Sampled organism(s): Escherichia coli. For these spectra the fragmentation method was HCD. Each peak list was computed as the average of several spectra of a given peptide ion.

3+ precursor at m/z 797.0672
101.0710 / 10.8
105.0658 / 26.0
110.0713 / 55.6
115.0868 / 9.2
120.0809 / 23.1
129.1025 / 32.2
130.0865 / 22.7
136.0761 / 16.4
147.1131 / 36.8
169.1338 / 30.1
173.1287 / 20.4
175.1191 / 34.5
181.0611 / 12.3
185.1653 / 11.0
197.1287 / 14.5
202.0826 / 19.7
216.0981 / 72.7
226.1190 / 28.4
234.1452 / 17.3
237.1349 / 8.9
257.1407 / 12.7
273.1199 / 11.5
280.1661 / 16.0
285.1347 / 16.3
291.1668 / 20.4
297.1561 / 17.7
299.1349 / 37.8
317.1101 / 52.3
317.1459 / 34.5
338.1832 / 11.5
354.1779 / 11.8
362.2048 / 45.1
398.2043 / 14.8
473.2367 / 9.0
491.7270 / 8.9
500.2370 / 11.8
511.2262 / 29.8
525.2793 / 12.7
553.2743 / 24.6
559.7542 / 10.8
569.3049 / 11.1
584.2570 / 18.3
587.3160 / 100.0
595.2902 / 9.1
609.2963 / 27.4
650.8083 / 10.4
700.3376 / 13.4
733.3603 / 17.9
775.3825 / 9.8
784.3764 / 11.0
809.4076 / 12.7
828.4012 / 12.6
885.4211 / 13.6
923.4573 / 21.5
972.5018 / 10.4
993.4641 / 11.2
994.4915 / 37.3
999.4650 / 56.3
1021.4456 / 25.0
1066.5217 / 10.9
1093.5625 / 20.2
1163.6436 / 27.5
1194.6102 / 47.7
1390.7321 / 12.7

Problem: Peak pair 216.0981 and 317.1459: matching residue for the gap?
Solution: The gap is 101.0478, which matches threonine (T), residue mass 101.0477.

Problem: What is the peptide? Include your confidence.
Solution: SQTVHFQGNPVTVANSIPQAGSK with a sodium ion in place of a proton (+21.982 Da) (unlocalised)
Probability correct: 0.99
Runners-up: none found

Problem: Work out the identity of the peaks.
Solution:
216.0981  b2
999.4650  b9
110.0713  imm H
1194.6102  y12
299.1349  b3-H2O
994.4915  y10
317.1459  b3
609.2963  y6
553.2743  b5
120.0809  imm F
923.4573  y9
1093.5625  y11
297.1561  int PQA
398.2043  b4-H2O
885.4211  b8
700.3376  b6
809.4076  y8
1390.7321  y14
525.2793  a5
828.4012  b7
500.2370  b9++
354.1779  int PQAG
338.1832  int TVH
273.1199  int ANS
101.0710  imm Q
491.7270  b9-NH3++

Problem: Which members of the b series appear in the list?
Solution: b2, b3, b5, b6, b7, b8 and b9.